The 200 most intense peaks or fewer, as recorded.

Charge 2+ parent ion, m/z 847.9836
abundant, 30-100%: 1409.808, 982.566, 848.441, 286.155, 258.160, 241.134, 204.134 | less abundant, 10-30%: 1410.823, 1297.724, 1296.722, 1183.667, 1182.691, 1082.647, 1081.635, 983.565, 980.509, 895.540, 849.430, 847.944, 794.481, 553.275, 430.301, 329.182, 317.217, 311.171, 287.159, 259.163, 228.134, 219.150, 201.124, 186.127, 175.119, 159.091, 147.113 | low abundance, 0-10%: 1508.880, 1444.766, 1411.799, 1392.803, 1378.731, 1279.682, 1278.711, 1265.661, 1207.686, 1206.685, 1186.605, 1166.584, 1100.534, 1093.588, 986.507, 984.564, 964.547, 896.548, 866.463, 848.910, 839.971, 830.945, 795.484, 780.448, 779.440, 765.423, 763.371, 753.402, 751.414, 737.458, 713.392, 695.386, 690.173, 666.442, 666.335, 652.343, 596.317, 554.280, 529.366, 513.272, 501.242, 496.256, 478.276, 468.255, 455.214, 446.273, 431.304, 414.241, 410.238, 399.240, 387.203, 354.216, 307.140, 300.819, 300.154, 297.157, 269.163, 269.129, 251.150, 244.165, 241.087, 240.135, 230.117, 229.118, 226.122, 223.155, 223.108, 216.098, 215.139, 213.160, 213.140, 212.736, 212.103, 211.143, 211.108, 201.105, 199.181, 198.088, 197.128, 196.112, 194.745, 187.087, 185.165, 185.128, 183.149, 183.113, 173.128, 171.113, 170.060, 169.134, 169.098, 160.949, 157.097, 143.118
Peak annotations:
143.118,int. LG-CO
147.113,y1+
159.091,W immonium
171.113,int. LG
173.128,int. TV-CO
183.113,int. TV-H2O
185.165,int. VL-CO
198.088,int. NT-H2O
201.124,int. TV
204.134,y2+
213.160,int. VL
216.098,int. NT
228.134,int. LN
258.160,a2+
259.163,a2+ 13C
286.155,b2+
287.159,b2+ 13C
311.171,int. LNT-H2O
317.217,y3+
329.182,int. LNT
399.240,b3+
430.301,y4+
431.304,y4+ 13C
496.256,b4-NH3+
513.272,b4+
529.366,y5+
596.317,b5-H2O+
666.442,y6+
695.386,b6-H2O+
713.392,b6+
737.458,y7+
794.481,y8+
795.484,y8+ 13C
895.540,y9+
896.548,y9+ 13C
964.547,y10-H2O+
982.566,y10+
983.565,y10+ 13C
984.564,y10+ 13C2
1081.635,y11+
1082.647,y11+ 13C
1166.584,b11+
1182.691,y12+
1265.661,b12+
1278.711,y13-H2O+
1279.682,y13-NH3+
1296.722,y13+
1297.724,y13+ 13C
1378.731,b13+
1392.803,y14-NH3+
1409.808,y14+
1410.823,y14+ 13C
1508.880,y15+
Best candidate: WVLNTVSTGAHVLLGK
Match probability: 0.99
PTMs: none; Molecular formula: C78H127N21O21; Mass error: +0.7 ppm; Intensity explained: 59%; Bonds covered: 15 of 15; Protein's organism: Rattus norvegicus; Neutral mass: 1693.953 Da

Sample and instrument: The sample derives from Rattus norvegicus. Recorded for this sample: strain: Sprague-Dawley; material: liver; treatment: none (standard diet alone); dose: 0 mg/kg body weight; medium: standard diet; time: 12 weeks. Proteolytic enzyme: trypsin. Fragmentation by HCD; spectra measured on Q Exactive.